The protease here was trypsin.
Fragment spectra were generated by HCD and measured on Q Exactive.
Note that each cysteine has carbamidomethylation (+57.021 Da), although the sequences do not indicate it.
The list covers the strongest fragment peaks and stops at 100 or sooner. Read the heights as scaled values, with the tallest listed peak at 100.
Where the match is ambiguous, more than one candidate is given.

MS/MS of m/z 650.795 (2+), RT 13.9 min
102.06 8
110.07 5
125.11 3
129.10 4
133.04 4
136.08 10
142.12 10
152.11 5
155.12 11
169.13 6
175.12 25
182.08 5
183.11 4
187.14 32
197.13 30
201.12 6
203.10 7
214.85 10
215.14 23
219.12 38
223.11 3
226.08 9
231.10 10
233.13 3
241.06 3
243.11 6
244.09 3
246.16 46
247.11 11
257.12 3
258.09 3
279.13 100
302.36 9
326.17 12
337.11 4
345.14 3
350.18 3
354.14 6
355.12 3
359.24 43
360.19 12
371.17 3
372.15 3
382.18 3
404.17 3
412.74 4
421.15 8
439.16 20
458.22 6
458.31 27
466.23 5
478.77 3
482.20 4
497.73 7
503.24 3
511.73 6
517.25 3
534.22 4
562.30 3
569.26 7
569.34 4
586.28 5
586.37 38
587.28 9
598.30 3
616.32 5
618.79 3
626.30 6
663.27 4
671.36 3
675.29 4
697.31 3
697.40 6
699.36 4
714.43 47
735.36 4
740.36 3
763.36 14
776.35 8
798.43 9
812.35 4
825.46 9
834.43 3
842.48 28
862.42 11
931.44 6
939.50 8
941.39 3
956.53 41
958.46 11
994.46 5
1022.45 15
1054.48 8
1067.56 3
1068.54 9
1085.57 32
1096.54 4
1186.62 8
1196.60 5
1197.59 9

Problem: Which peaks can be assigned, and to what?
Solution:
imm. E	102.06
imm. H	110.07
imm. C(cam)	133.04
imm. Y	136.08
y1	182.08
b2-CH4SO	183.11
a2	219.12
b2	247.11
y2	279.13
b3	360.19
b6(2+)	382.18
internal EHH	404.17
y3-H2O	421.15
y3	439.16
internal EHHV	503.24
b8(2+)	511.73
internal IEHH	517.25
internal HHVC	534.22
b5-CH4SO	562.30
a5	598.30
prec-CH4SO(2+)	618.79
b5	626.30
y5	675.29
b6-CH4SO	699.36
a6	735.36
b6	763.36
b7-CH4SO	798.43
y6	812.35
a7	834.43
b7	862.42
y7	941.39
b8-CH4SO	958.46
a8	994.46
b8	1022.45
y8	1054.48

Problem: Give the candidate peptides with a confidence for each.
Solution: M(ox)VIEHHVCPY (firm, 99%)

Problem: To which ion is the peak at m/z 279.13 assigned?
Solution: At m/z 279.13 the ion is y2, which denotes the last 2 residues (PY), charge 1+.

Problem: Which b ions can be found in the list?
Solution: b2, b3, b5, b6, b7 and b8.

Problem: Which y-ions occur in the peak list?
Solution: y1, y2, y3, y5, y6, y7 and y8.

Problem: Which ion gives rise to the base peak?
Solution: m/z 279.13 is due to y2, that is, the last 2 residues (PY), charge 1+.